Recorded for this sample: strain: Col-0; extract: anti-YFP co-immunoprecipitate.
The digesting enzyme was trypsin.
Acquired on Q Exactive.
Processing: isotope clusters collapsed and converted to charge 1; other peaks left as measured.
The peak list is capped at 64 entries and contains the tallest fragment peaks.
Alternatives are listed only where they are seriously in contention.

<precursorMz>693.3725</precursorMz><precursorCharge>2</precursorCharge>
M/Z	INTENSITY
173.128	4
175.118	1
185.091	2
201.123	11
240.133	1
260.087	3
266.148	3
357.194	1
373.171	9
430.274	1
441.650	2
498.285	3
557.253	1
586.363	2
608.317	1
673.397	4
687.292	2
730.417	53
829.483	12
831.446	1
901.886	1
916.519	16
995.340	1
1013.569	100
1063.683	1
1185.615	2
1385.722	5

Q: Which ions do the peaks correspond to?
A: y11 = 1013.569, y8 = 730.417, y10 = 916.519, y9 = 829.483, b2 = 201.123, b4 = 373.171, a2 = 173.128, y7 = 673.397, internal SGD = 260.087, y11-H2O²⁺ = 498.285, y13 = 1185.615, internal PS = 185.091, y6 = 586.363, b3-H2O = 240.133, y1 = 175.118, b6 = 557.253, y4 = 430.274, y8-NH3²⁺ = 357.194

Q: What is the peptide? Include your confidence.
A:
  LSGDPSVGSGVAALR (confidence 99%)

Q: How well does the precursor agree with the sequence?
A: The deviation from the calculated m/z of 693.3728 is -0.4 ppm.

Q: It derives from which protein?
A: Ribonuclease J (RNJ, Q84W56), residues 678 to 692 (not unique: other genes encoding it, 1).